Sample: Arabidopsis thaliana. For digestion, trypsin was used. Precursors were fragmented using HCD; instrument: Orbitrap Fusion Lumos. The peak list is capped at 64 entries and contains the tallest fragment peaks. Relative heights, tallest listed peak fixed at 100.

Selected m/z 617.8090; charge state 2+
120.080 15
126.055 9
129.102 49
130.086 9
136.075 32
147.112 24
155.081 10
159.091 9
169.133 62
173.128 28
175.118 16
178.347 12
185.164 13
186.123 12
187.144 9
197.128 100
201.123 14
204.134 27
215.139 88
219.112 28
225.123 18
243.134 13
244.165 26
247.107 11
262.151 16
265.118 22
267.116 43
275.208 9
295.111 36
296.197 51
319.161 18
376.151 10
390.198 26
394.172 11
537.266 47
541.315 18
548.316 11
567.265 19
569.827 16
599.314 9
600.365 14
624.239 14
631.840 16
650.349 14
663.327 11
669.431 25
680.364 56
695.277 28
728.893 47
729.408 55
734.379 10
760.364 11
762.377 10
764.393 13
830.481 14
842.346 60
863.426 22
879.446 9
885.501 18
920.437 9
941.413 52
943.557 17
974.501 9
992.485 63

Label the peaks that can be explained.
a2 (215.14), y10 (992.49), y1-H2O (129.10), y5 (537.27), y2 (204.13), y4 (390.20), y1 (147.11), y3 (319.16), b2-H2O (225.12), imm(F) (120.08), y6 (650.35), b2 (243.13), y7 (764.39), y2-H2O (186.12), y1-NH3 (130.09)

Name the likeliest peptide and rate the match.
EIGGNNIFADGK
Match confidence: high, 99%
Likely co-fragmented peptide: YMVFAC[Carbamidomethyl]SDSR [z=2] - y1 (175.12), y2 (262.15), b2 (295.11), y5 (624.24), y6 (695.28), y7 (842.35), y8 (941.41)